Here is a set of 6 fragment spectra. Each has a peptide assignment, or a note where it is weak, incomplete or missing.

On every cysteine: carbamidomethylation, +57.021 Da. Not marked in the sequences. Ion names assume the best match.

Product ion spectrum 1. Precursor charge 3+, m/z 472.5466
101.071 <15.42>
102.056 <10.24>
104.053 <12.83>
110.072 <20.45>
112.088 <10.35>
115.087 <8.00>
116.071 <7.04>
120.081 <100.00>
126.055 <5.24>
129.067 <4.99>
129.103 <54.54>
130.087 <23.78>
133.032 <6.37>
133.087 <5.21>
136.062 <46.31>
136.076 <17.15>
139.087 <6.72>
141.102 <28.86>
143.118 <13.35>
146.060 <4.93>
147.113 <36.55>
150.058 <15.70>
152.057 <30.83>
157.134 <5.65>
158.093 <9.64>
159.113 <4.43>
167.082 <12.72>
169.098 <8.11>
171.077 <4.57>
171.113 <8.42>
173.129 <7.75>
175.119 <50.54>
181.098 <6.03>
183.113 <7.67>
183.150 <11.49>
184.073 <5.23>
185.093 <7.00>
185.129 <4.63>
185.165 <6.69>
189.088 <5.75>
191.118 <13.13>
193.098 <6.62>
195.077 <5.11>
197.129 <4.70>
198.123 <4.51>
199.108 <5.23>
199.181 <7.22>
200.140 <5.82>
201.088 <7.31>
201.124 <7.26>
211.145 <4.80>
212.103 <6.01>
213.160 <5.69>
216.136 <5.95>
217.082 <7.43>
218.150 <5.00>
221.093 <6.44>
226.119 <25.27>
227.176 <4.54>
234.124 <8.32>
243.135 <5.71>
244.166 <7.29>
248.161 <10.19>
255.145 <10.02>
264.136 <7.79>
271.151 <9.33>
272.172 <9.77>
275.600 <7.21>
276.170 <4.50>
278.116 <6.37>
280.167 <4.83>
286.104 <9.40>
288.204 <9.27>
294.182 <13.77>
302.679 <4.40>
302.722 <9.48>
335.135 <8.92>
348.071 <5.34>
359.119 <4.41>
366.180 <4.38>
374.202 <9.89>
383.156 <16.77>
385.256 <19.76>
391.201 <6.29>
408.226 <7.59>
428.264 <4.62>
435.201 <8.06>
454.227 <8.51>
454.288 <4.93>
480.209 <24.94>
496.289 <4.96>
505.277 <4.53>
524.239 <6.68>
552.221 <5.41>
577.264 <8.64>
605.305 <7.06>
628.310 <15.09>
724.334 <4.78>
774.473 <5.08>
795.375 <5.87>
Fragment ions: y1 +K 147.113, y2 +F 294.182, y3 +N 408.226, y5 +GY 628.310, b2 +SE 217.082, y1-H2O 129.103, y1-NH3 130.087, y2-H2O 276.170, y3-NH3 391.201, b3-H3PO4 286.104, b4-H3PO4 383.156, b5-H3PO4 480.209, b6-H3PO4 577.264, a2 189.088, int. GYN 335.135, immonium E 102.056, immonium F 120.081, immonium Y 136.076
Sequences that fit:
1. SES[+79.9663]PPPLGYNFK (probable)

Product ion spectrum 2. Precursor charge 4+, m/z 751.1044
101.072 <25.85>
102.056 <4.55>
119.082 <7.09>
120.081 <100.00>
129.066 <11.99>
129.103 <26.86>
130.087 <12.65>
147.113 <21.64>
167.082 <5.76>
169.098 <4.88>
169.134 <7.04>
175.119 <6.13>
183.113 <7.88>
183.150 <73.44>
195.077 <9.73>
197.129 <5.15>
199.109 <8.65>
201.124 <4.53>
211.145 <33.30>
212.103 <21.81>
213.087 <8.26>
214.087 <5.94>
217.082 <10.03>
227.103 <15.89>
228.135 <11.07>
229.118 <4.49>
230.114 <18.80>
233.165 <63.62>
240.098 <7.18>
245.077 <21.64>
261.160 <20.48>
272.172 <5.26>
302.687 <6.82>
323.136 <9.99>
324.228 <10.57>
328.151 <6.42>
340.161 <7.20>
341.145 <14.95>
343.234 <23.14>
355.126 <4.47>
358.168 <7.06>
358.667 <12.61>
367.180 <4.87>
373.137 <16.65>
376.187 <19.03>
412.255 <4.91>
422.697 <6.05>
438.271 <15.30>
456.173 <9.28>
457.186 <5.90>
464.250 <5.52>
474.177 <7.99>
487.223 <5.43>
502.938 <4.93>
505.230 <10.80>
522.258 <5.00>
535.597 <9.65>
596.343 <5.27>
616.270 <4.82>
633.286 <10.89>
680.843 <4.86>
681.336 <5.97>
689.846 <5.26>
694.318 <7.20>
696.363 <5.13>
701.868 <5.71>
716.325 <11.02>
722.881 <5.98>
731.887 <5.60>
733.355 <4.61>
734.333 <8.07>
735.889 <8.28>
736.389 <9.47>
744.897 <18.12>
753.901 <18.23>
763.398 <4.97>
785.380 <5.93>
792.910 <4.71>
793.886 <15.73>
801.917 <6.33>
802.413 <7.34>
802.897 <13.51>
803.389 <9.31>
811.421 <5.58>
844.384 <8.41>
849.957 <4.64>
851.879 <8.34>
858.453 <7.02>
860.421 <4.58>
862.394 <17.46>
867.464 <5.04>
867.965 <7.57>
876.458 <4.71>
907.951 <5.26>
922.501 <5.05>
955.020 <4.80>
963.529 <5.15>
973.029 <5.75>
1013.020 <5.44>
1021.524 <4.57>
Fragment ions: y1 +K 147.113, y3 +PV 343.234, y6 +PSS[+79.9663] 694.318, y14++ 851.879, b2 +FL 261.160, b3 +D 376.187, b4 +E 505.230, b5 +Q 633.286, b6 +T 734.333, b7 +Q 862.394, y1-H2O 129.103, y1-NH3 130.087, y4-H3PO4 412.255, y6-H3PO4 596.343, y12-H3PO4++ 689.846, y18-H3PO4++ 1021.524, b4-H2O 487.223, b6-H2O 716.325, b7-H2O 844.384, a2 233.165, int. NPE-H2O 323.136, int. PIL 324.228, int. PET 328.151, int. NPE 341.145, int. DEQ-H2O 355.126, int. LDE 358.168, int. DEQ 373.137, int. PILN 438.271, int. PETE 457.186, int. DEQT 474.177, immonium Q 101.072, immonium E 102.056, immonium F 120.081
Sequences that fit:
1. FLDEQTQPILNPETEKT[+79.9663]SRPSS[+79.9663]PVK (outside chance)
2. FLDEQTQPILNPETEKTS[+79.9663]RPSS[+79.9663]PVK (outside chance)
3. FLDEQTQPILNPET[+79.9663]EKTSRPSS[+79.9663]PVK (outside chance)

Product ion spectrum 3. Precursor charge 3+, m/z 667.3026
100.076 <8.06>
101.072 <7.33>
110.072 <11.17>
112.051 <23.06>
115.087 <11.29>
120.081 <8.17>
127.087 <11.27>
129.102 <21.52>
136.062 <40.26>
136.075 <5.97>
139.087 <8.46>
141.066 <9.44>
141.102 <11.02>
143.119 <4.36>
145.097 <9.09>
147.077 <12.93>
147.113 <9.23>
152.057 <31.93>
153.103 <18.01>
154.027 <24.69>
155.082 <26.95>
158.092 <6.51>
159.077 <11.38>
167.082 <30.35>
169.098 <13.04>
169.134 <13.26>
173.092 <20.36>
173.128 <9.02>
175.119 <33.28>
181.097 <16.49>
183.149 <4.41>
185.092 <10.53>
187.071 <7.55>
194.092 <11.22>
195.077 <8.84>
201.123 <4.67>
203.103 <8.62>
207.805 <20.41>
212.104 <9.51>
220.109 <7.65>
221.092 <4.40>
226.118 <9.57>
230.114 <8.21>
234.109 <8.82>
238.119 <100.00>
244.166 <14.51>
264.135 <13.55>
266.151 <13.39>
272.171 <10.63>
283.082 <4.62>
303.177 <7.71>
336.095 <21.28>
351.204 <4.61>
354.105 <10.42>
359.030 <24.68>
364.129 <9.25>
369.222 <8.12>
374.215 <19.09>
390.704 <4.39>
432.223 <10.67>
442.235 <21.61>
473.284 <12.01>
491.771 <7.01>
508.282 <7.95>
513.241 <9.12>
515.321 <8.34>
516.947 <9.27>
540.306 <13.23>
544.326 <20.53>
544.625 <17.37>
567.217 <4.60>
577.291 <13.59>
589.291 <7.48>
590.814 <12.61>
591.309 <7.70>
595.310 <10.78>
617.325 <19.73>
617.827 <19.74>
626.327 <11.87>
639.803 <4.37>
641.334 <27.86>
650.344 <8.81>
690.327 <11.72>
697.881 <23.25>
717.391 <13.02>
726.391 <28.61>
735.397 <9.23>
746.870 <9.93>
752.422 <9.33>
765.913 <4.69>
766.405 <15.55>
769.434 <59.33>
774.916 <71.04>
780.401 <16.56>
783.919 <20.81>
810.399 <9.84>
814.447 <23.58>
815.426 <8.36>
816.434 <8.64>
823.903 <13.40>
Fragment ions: y1 +R 175.119, y3 +GA 303.177, y4 +A 374.215, y5 +V 473.284, y6 +A 544.326, y8 +PQ 769.434, y12++ 639.803, y13++ +T 690.327, y14++ +L 746.870, y16++ +PG 823.903, b2 +AT 173.092, b3 +T[+79.9663] 354.105, y1-NH3 158.092, y12-H3PO4++ 590.814, y13-H3PO4++ 641.334, y14-H3PO4++ 697.881, y15-H3PO4++ 726.391, y16-H3PO4++ 774.916, b2-H2O 155.082, b3-H2O 336.095, a2 145.097, immonium Q 101.072, y12-H3PO4++ isotope 591.309
Sequences that fit:
1. ATT[+79.9663]PGLTGRES[+79.9663]PQAVAGAR (probable)
2. AT[+79.9663]TPGLTGRES[+79.9663]PQAVAGAR (outside chance)

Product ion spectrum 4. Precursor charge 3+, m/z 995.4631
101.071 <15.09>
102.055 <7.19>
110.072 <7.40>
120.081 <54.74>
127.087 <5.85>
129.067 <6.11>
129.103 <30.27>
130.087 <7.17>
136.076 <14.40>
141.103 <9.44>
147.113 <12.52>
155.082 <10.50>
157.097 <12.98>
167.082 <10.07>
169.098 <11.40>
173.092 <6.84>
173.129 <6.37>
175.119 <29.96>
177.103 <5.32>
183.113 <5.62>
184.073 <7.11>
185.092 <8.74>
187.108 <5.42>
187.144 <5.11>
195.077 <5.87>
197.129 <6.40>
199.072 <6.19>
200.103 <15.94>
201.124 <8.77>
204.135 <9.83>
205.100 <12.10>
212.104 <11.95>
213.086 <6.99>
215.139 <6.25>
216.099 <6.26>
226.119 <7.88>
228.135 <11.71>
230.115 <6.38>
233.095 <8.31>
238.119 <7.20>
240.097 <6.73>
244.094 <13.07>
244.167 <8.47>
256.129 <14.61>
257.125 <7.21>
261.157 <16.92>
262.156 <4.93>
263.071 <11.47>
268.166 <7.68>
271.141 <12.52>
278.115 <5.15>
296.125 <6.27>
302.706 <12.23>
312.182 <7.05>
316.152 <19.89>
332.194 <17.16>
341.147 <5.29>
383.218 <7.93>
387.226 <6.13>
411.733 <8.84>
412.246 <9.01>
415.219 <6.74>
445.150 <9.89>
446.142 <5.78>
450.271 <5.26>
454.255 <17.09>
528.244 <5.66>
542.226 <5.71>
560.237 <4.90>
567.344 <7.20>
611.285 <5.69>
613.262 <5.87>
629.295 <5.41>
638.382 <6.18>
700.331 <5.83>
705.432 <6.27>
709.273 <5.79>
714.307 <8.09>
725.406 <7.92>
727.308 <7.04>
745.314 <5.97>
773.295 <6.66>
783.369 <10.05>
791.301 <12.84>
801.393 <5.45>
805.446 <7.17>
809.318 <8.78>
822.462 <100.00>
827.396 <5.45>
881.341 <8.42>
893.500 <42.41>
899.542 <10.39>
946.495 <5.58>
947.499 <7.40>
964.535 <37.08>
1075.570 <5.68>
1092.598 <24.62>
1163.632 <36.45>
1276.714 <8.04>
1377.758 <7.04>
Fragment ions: no assignments
Sequences that fit: no confident match

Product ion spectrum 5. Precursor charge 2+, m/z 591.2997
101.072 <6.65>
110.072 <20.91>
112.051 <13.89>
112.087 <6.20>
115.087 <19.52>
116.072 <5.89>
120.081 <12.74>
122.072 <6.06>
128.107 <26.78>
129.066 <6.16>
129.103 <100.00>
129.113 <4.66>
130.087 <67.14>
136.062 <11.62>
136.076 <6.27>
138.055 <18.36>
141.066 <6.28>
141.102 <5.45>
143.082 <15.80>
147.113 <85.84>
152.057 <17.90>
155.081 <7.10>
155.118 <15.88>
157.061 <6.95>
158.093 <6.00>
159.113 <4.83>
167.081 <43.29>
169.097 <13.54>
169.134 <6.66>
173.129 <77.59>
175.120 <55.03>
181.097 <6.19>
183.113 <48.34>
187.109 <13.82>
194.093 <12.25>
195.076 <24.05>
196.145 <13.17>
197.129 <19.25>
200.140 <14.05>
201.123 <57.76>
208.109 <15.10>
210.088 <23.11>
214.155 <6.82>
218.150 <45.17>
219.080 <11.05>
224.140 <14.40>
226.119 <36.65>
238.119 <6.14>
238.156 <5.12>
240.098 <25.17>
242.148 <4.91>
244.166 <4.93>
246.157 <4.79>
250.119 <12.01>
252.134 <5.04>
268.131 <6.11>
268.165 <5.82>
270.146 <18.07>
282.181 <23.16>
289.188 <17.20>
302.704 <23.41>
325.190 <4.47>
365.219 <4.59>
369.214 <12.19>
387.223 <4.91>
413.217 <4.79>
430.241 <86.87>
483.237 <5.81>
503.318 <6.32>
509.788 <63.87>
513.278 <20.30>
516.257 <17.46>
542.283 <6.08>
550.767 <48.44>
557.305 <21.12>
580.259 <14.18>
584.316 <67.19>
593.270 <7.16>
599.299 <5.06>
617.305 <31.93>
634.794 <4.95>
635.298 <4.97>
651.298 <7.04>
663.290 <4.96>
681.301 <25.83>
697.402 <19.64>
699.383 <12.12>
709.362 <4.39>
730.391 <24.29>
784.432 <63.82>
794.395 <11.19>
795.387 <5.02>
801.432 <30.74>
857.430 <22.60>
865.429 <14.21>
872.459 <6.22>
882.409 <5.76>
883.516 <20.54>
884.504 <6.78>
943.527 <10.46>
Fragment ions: y1 +R 175.120, y2 +A 246.157, y4 +PS 430.241, y8 882.409, b2 +VT 201.123, b4 +VS 387.223, y1-NH3 158.093, y4-NH3 413.217, y5-H3PO4 513.278, y6-H3PO4 584.316, y7-H3PO4 697.402, y8-H3PO4 784.432, b2-H2O 183.113, b3-H2O 282.181, b4-H2O 369.214, a2 173.129, immonium R-NH3 112.087, immonium R 129.113
Sequences that fit:
1. VTVSIAT[+79.9663]PSAR (secure)

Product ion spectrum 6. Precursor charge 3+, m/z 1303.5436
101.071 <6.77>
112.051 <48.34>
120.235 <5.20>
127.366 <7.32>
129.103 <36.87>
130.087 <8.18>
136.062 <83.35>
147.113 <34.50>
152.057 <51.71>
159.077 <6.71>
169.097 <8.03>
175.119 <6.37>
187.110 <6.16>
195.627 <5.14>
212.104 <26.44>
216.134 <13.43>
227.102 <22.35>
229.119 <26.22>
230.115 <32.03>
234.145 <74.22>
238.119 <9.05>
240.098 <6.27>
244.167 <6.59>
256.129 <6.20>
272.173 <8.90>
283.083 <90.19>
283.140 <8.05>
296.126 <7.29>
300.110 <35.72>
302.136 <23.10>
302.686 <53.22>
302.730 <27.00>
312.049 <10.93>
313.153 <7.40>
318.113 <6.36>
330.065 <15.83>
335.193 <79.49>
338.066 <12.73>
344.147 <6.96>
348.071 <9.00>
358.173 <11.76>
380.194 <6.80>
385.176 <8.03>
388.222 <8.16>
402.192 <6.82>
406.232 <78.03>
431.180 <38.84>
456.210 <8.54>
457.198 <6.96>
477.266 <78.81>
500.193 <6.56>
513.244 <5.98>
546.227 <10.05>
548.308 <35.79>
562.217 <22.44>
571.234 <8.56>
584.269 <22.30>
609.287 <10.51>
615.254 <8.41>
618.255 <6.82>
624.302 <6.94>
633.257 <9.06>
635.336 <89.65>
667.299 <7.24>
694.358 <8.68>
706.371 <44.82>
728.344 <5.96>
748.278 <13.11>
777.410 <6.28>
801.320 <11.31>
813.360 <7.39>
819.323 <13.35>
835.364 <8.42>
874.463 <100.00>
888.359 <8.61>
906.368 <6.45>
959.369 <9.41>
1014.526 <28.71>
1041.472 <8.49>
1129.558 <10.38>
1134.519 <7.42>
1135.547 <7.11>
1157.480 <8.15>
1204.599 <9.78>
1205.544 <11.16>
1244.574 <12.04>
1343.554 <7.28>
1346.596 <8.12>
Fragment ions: y1 +K 147.113, y2 +S 234.145, y3 +T 335.193, y4 +A 406.232, y5 +A 477.266, y6 +A 548.308, y7 +S 635.336, y8 +A 706.371, y9 +A 777.410, y10 +P 874.463, y11 +S[+79.9663] 1041.472, b3 +SDV 302.136, b4 +E 431.180, b5 +M 562.217, b6 +A 633.257, b7 +D 748.278, b8 +A 819.323, b9 +S 906.368, y1-H2O 129.103, y1-NH3 130.087, y2-H2O 216.134, y4-H2O 388.222, y12-H3PO4 1014.526, y13-H3PO4 1129.558, y14-H3PO4 1244.574, b6-H2O 615.254, b8-H2O 801.320, b9-H2O 888.359, b10-H2O 959.369, int. AS 159.077, int. PA 169.097, int. QT-H2O 212.104, int. PE 227.102, int. VE 229.119, int. QT 230.115, int. MAD 318.113, int. DVE 344.147, int. QTQ 358.173, int. APES 385.176, int. PESAA 456.210, int. PESAAQ 584.269, immonium Q 101.071
Sequences that fit:
1. SDVEMADASAAQT[+79.9663]PAPESAAQTQQTDDAS[+79.9663]PAASAAATSK (favoured)
2. SDVEMADASAAQTPAPESAAQTQQT[+79.9663]DDAS[+79.9663]PAASAAATSK (outside chance)
3. SDVEMADAS[+79.9663]AAQTPAPESAAQTQQTDDAS[+79.9663]PAASAAATSK (outside chance)

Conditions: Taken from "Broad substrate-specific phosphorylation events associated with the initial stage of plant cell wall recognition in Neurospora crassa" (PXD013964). Derived from Neurospora crassa. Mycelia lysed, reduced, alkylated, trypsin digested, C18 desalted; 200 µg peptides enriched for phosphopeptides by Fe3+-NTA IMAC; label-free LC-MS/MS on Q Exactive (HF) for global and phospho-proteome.